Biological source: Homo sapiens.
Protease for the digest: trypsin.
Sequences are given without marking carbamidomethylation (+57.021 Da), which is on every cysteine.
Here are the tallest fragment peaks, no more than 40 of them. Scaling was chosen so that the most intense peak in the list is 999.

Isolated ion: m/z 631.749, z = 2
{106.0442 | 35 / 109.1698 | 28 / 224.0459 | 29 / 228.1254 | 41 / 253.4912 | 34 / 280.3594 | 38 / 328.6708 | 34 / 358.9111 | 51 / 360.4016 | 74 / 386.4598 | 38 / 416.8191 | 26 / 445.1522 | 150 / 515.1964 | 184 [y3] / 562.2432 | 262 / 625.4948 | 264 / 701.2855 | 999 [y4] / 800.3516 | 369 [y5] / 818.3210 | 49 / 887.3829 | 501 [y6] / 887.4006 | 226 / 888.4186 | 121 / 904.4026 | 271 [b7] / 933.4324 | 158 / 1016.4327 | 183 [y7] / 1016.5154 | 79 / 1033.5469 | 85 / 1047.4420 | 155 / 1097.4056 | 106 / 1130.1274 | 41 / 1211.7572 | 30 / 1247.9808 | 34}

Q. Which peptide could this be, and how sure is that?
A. {"MDESVWRPY[Phospho]": "very high"}